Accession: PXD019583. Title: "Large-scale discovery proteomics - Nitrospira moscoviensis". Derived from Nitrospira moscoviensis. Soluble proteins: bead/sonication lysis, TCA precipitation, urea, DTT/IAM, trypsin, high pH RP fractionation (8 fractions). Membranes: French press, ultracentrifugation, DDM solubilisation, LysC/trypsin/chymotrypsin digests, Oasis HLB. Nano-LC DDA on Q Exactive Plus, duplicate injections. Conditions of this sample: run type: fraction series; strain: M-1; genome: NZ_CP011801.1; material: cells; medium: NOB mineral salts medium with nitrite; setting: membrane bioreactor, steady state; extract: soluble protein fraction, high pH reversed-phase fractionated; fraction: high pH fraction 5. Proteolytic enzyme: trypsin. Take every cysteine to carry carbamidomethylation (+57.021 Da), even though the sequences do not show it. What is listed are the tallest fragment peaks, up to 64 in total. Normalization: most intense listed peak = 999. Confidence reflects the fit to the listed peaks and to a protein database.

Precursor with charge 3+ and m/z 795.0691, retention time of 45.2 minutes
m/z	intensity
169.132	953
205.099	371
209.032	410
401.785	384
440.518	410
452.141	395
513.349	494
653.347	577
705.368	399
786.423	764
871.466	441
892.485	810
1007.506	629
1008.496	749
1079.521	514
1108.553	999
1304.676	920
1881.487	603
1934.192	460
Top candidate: MTPLHTGQAAAPVTDTYDRPLK, 90%
Modifications: none | Elemental formula: C104H167N29O33S | Theoretical neutral mass: 2382.2002 Da | Mass error: -6.2 ppm | Share of listed intensity explained: 49% | Bond coverage: 6 of 21 | Species: Nitrospira moscoviensis | Stretches of unproven order: M1-A10, P12-V13, T16-D18, R19-K22
Fragment assignments:
169.132	953	?
205.099	371	a2
209.032	410	?
401.785	384	?
440.518	410	?
452.141	395	?
513.349	494	y4
653.347	577	?
705.368	399	?
786.423	764	?
871.466	441	?
892.485	810	y7
1007.506	629	y8
1008.496	749	b10
1079.521	514	b11
1108.553	999	y9
1304.676	920	y11
1881.487	603	?
1934.192	460	?